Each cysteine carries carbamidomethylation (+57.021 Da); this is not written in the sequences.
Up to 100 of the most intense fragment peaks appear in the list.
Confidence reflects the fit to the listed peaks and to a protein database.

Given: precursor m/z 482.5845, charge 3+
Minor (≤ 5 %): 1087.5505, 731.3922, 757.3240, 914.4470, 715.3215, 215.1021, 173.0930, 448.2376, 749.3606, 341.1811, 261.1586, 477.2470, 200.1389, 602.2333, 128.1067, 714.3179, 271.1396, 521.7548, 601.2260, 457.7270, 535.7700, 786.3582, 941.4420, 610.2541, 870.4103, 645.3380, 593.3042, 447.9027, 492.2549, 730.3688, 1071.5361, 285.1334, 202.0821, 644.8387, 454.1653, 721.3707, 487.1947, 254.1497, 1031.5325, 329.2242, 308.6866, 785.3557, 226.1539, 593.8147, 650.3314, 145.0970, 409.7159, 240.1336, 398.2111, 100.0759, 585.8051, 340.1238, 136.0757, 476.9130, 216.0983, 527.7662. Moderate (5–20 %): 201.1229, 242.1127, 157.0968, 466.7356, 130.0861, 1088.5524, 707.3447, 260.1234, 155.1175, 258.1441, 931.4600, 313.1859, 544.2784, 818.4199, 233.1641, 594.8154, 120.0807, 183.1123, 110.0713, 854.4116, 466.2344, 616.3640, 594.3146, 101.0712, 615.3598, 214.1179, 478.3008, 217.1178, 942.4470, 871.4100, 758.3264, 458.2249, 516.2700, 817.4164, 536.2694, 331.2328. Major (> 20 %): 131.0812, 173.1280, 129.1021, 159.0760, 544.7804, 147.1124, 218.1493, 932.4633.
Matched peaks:
ion	m/z
y1	147.11
y2	218.15
y3	331.23
y4	478.30
y5	615.36
y7	817.42
y8	931.46
y8^2	466.23
y10	1087.55
y10^2	544.28
y11^2	593.81
b2	159.08
b3	260.12
y1-H2O	129.10
y1-NH3	130.09
y2-H2O	200.14
y2-NH3	201.12
y10-NH3^2	535.77
b3-H2O	242.11
b4-H2O	341.18
a2	131.08
internal-TVG-H2O	240.13
internal-TVG	258.14
internal-GVN	271.14
internal-SDH	340.12
internal-NSDH	454.17
internal-SDHF	487.19
H immonium	110.07
F immonium	120.08
Putative peptide: SATVGVNSDHFIAK
How sure: very strong
Not ruled out: n/a
PTMs: none; Elemental formula: C63H100N18O21; Error: +0.4 ppm; Cleavages seen: 10 of 13; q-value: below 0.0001; Protein match: Pectinesterase (AXG93_1154s1860, A0A176WRJ2); Position in protein: 193-206; Protein's organism: Marchantia polymorpha; Neutral mass: 1444.732 Da; Residues the ladder does not order: S1-A2, G5-V6, S8-D9

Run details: The analysed material came from Marchantia polymorpha. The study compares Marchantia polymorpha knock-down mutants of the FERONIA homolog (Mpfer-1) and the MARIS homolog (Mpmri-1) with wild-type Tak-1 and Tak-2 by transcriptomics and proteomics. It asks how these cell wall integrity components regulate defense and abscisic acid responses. The sample: run type: fraction series; material: thallus with rhizoids; pooled conditions: Tak-1, Tak-2, Mpfer-1, Mpmri-1; extract: strong cation exchange fractionation; fraction: SCX fraction 8. Peptides were generated by digestion with trypsin. Acquisition details: instrument Q Exactive Plus, fragmentation HCD.